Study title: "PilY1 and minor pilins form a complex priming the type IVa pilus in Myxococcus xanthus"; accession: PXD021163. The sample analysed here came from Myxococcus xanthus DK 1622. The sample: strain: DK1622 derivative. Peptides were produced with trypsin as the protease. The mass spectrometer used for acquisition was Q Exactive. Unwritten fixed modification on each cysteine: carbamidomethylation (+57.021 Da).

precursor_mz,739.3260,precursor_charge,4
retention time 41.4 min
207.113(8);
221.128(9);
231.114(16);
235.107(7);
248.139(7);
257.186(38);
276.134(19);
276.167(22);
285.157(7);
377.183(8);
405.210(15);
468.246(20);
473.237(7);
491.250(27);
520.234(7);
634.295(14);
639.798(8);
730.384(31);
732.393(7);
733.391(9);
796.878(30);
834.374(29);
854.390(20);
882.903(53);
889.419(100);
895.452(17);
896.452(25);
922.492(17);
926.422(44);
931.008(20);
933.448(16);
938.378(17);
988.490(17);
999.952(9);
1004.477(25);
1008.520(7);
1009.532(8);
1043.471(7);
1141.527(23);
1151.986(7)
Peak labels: 276.167 y2, 405.210 y3, 520.234 y4, 834.374 y7, 933.448 y8, 1004.477 y9, 1141.527 y10, 639.798 y11^2+, 796.878 y15^2+, 854.390 y16^2+, 882.903 y17^2+, 926.422 y18^2+, 999.952 y19^2+, 1043.471 y20^2+, 1151.986 y22^2+, 276.134 b2, 377.183 b3, 634.295 b5-H2O, 938.378 b8-H2O, 248.139 a2, 207.113 internal SF-CO, 235.107 internal SF
Candidates: {"QFTFQCGSFSGDGSGLHHAVGAWDETR": "secure, 99%"}
Error: -3.0 ppm
Explained intensity: 51%
Bond coverage: 17 of 26
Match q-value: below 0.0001
Protein: Lipoprotein (MXAN_2710, Q1D8U6)
Position in protein: 153-179
Taxon: Myxococcus xanthus
Precursor neutral mass: 2953.275 Da
Stretches of unproven order: Q1-F2, F4-Q5, C6-G7, G13-L16, G21-W23, T26-R27